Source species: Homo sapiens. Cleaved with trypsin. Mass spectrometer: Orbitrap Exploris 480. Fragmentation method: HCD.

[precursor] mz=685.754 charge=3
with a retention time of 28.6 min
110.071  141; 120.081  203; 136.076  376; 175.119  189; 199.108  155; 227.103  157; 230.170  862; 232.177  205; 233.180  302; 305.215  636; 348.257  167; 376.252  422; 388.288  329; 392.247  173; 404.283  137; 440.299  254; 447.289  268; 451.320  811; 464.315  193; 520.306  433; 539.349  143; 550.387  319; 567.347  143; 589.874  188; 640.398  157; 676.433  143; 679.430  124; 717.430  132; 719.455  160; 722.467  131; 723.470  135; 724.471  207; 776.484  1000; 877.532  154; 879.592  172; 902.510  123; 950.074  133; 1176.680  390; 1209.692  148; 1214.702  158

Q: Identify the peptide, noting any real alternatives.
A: [+304.2071]-AAK[+304.2071]PTTTPEVK[+304.2071] (confidence 99%)

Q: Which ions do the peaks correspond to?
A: internal PT at 199.11 | internal PE at 227.10 | cleaved tag at 305.22 | a1 at 348.26 | b1 at 376.25 | b3++ at 440.30 | b2 at 447.29 | y1 at 451.32 | b5++ at 539.35 | y2 at 550.39 | b6++ at 589.87 | b7++ at 640.40 | y3 at 679.43 | y4 at 776.48 | y5 at 877.53 | b3 at 879.59 | y8 at 1176.68